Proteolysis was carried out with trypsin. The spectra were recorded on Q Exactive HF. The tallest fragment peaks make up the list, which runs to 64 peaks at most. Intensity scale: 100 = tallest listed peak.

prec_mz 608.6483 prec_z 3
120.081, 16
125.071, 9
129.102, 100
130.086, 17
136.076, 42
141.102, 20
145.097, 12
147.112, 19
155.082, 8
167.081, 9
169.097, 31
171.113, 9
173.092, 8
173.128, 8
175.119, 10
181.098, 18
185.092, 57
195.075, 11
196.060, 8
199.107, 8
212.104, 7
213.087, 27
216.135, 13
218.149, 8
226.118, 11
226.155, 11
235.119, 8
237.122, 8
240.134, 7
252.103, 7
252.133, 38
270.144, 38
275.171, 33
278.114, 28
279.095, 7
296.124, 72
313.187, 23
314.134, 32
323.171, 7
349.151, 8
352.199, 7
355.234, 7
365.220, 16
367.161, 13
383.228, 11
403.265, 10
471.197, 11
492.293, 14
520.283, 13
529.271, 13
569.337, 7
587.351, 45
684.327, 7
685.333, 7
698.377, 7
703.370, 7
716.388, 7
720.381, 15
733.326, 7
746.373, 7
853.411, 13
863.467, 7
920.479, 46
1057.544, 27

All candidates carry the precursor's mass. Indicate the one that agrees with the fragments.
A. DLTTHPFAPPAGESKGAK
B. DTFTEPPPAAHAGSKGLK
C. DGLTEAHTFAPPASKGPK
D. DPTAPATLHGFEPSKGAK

D - DPTAPATLHGFEPSKGAK. The counts of b and y ions that match are 4 for A, 1 for B, 2 for C and 13 for D.

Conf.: high, 99%
Matched peaks: 120.081 (imm(F)), 129.102 (y(1)-H2O), 130.086 (y(1)-NH3), 141.102 (internal AP-CO), 145.097 (internal TA-CO), 147.112 (y(1)), 155.082 (internal TA-H2O), 169.097 (internal AP), 171.113 (internal PT-CO), 173.092 (internal TA), 181.098 (internal PT-H2O), 185.092 (a(2)), 195.075 (b(2)-H2O), 199.107 (internal PT), 213.087 (b(2)), 216.135 (internal SK), 218.149 (y(2)), 240.134 (internal APA), 252.133 (internal PTA-H2O), 270.144 (internal PTA), 275.171 (y(3)), 296.124 (b(3)-H2O), 313.187 (internal PSK), 314.134 (b(3)), 352.199 (internal TLH), 367.161 (b(4)-H2O), 383.228 (internal PATL), 403.265 (y(4)), 471.197 (internal HGFE), 520.283 (internal PATLH), 529.271 (y(10)^2), 569.337 (y(6)-H2O), 587.351 (y(6)), 698.377 (y(7)-H2O), 716.388 (y(7)), 720.381 (y(14)^2), 863.467 (y(8)), 920.479 (y(9)), 1057.544 (y(10))